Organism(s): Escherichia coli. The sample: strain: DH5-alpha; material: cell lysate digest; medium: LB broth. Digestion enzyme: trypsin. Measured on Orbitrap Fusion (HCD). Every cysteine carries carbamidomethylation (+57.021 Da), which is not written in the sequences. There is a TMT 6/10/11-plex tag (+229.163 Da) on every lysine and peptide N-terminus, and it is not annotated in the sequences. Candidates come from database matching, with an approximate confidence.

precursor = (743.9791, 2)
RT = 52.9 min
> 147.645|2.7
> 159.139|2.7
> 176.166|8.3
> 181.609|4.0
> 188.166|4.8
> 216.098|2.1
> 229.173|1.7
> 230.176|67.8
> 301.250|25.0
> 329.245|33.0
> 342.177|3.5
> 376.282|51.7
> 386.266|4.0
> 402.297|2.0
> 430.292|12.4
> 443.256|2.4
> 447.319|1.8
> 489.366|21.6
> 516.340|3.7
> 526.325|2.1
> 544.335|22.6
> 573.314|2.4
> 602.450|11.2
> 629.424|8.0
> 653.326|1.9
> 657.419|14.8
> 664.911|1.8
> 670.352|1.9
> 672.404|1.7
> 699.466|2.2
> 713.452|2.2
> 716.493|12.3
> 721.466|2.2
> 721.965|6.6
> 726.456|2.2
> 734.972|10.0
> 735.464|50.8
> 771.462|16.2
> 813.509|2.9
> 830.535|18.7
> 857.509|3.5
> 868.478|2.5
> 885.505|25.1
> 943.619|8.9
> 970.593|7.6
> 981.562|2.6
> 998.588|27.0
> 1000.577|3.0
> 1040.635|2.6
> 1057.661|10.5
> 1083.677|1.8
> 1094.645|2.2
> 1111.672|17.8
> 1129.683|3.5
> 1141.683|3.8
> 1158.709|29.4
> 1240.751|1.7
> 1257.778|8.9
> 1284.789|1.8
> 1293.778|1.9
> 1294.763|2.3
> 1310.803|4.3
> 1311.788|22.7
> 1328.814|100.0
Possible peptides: {"VTNLNNLIK": "99%"}
Calculated monoisotopic mass: 1485.9285 Da | Bonds covered: 8 of 8 | Species: Escherichia coli | Stretches of unproven order: none
Peak identities:
> 147.645|2.7 [unknown]
> 159.139|2.7 [unknown]
> 176.166|8.3 [unknown]
> 181.609|4.0 [unknown]
> 188.166|4.8 [unknown]
> 216.098|2.1 [int(TN)]
> 229.173|1.7 [unknown]
> 230.176|67.8 [unknown]
> 301.250|25.0 [a1]
> 329.245|33.0 [b1]
> 342.177|3.5 [int(NLN)]
> 376.282|51.7 [y1]
> 386.266|4.0 [unknown]
> 402.297|2.0 [a2]
> 430.292|12.4 [b2]
> 443.256|2.4 [unknown]
> 447.319|1.8 [unknown]
> 489.366|21.6 [y2]
> 516.340|3.7 [a3]
> 526.325|2.1 [b3-H2O]
> 544.335|22.6 [b3]
> 573.314|2.4 [unknown]
> 602.450|11.2 [y3]
> 629.424|8.0 [a4]
> 653.326|1.9 [unknown]
> 657.419|14.8 [b4]
> 664.911|1.8 [unknown]
> 670.352|1.9 [unknown]
> 672.404|1.7 [unknown]
> 699.466|2.2 [y4-NH3]
> 713.452|2.2 [unknown]
> 716.493|12.3 [y4]
> 721.466|2.2 [unknown]
> 721.965|6.6 [unknown]
> 726.456|2.2 [unknown]
> 734.972|10.0 [precursor-H2O++]
> 735.464|50.8 [precursor-NH3++]
> 771.462|16.2 [b5]
> 813.509|2.9 [y5-NH3]
> 830.535|18.7 [y5]
> 857.509|3.5 [a6]
> 868.478|2.5 [b6-NH3]
> 885.505|25.1 [b6]
> 943.619|8.9 [y6]
> 970.593|7.6 [a7]
> 981.562|2.6 [b7-NH3]
> 998.588|27.0 [b7]
> 1000.577|3.0 [unknown]
> 1040.635|2.6 [y7-NH3]
> 1057.661|10.5 [y7]
> 1083.677|1.8 [a8]
> 1094.645|2.2 [b8-NH3]
> 1111.672|17.8 [b8]
> 1129.683|3.5 [unknown]
> 1141.683|3.8 [y8-NH3]
> 1158.709|29.4 [y8]
> 1240.751|1.7 [unknown]
> 1257.778|8.9 [unknown]
> 1284.789|1.8 [unknown]
> 1293.778|1.9 [unknown]
> 1294.763|2.3 [unknown]
> 1310.803|4.3 [unknown]
> 1311.788|22.7 [unknown]
> 1328.814|100.0 [unknown]